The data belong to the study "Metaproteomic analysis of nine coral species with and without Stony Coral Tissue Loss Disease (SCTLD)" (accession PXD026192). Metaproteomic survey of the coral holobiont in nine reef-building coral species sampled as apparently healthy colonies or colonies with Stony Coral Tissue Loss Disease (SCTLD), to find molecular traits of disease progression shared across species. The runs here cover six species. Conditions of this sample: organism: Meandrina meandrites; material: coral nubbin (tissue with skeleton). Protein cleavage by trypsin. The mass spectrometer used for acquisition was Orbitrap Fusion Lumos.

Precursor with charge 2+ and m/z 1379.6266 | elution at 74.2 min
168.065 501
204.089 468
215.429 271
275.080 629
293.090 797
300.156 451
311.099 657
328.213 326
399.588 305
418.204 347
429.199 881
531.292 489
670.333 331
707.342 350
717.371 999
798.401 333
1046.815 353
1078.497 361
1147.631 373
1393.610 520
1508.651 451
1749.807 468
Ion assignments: 418.204 (y3), 531.292 (y4), 717.371 (y5), 300.156 (b3), 429.199 (b4), 670.333 (b6), 798.401 (b7)
Best match: DALELQQFIQDSEDMYDWLNER
Posterior probability: 90%
Other candidates: none
Molecular formula: C120H176N30O43S; Precursor error: +5.7 ppm; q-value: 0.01; Neutral mass: 2757.239 Da